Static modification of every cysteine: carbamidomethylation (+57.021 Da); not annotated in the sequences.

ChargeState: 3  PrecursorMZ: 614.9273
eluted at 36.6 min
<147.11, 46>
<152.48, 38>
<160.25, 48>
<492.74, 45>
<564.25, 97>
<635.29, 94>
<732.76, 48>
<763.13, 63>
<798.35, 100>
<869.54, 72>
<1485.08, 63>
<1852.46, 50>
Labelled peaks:
| m/z | ion |
|---|---|
| 147.11 | y1 +K |
| 564.25 | y4 +ECQ |
| 635.29 | y5 +A |
| 798.35 | y6 +Y |
ID: AKFEYGM(+15.99)SDYAECQK (prob. 90%)
PTMs: oxidation on M7
Formula: C79H115N19O28S2
Precursor mass error: +0.0 ppm
Intensity explained: 44%
Protein match: LCCL domain-containing protein (PBANKA_1035200, A0A509ANB6)
Location: 28-42
Precursor neutral mass: 1841.760 Da
Residues the ladder does not order: A1-D9, E12-Q14

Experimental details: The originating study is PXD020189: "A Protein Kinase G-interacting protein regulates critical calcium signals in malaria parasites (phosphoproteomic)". The sample analysed here came from Plasmodium berghei ANKA. The study examines how the cGMP-dependent protein kinase PKG controls calcium signals in malaria parasites through its partner protein ICM1. Phosphoproteomic analysis in Plasmodium berghei gametocytes maps a densely phosphorylated ICM1 region whose phosphorylation depends on PKG activity. Digest: trypsin. Spectra were acquired on Orbitrap Fusion Lumos.